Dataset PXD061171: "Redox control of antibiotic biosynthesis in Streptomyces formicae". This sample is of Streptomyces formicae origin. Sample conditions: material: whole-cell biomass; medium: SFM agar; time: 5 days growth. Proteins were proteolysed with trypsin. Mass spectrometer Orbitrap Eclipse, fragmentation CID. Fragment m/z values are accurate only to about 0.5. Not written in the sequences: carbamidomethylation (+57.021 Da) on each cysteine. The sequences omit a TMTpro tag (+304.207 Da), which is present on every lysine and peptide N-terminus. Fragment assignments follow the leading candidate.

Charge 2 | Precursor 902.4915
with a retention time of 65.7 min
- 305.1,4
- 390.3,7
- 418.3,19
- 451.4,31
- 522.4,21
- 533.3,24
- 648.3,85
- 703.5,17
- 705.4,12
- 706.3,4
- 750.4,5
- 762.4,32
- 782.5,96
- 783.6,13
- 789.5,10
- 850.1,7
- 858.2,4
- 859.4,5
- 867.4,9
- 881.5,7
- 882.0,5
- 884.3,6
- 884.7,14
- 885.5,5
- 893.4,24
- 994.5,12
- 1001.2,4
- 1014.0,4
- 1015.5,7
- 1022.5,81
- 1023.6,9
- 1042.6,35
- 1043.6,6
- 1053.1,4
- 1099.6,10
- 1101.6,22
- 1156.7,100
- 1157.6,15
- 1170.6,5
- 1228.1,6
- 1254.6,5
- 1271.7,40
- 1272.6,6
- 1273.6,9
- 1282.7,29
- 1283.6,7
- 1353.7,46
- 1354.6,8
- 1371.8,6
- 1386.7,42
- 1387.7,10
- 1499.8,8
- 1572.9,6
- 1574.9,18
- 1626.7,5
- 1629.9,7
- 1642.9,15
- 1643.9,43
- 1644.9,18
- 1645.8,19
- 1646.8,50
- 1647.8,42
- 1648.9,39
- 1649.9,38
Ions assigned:
451.4,y(1) +K
522.4,y(2) +A
782.5,y(4) +PY
1042.6,y(6) +PY
1099.6,y(7) +G
1156.7,y(8) +G
1271.7,y(9) +D
1386.7,y(10) +D
418.3,b(1) +I
533.3,b(2) +D
648.3,b(3) +D
705.4,b(4) +G
762.4,b(5) +G
859.4,b(6) +P
1022.5,b(7) +Y
1282.7,b(9) +PY
1353.7,b(10) +A
1101.6,b(8)-H2O
390.3,a(1)
893.4,p-H2O++
706.3,b(4) isotope
783.6,y(4) isotope
1023.6,b(7) isotope
1043.6,y(6) isotope
1157.6,y(8) isotope
1272.6,y(9) isotope
1283.6,b(9) isotope
1354.6,b(10) isotope
1387.7,y(10) isotope
Ranking:
1. IDDGGPYPYAK | almost certain, 99%
Modifications: only the fixed ones
Elemental formula: C71[13C]14H128N14[15N]4O24
Mass error: -0.9 ppm
Bond coverage: 9 of 10
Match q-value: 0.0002
Source protein: Guanyl-specific ribonuclease Sa (KY5_1244c, A0A291Q3S5)
Position in protein: 64-74
Species: Streptomyces formicae
Observed mass: 1802.968 Da
Order not shown by the fragments: P8-Y9